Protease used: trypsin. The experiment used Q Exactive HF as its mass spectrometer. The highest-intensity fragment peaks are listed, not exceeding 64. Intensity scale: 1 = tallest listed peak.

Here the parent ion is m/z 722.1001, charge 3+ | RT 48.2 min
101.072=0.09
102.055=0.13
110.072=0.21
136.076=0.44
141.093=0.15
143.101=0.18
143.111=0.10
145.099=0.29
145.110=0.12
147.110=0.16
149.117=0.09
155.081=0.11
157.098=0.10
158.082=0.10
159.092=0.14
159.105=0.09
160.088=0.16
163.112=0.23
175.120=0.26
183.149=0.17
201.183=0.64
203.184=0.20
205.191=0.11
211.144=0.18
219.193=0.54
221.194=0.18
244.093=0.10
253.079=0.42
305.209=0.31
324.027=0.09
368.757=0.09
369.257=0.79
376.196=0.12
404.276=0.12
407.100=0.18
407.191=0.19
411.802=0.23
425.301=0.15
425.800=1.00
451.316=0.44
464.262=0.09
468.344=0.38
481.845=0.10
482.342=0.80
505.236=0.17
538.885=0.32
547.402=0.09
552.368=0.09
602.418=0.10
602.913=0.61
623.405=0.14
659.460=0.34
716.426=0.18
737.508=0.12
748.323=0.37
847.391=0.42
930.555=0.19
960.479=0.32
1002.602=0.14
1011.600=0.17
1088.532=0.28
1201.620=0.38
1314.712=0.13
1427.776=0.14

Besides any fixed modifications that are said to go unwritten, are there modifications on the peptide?
Yes. What should be reported: an iTRAQ 8-plex tag on the N-terminus and an iTRAQ 8-plex tag on K1.

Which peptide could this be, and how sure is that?
1. [+304.2054]-K[+304.2054]LILQLVNEENSR 0.99

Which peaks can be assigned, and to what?
175.120 = y1, 376.196 = y3, 505.236 = y4, 748.323 = y6, 847.391 = y7, 960.479 = y8, 1088.532 = y9, 1201.620 = y10, 1314.712 = y11, 1427.776 = y12, 737.508 = b1, 369.257 = b1++, 425.800 = b2++, 482.342 = b3++, 538.885 = b4++, 602.913 = b5++, 659.460 = b6++, 716.426 = precursor-NH3+++, 244.093 = int. NE, 101.072 = Imm-Q, 102.055 = Imm-E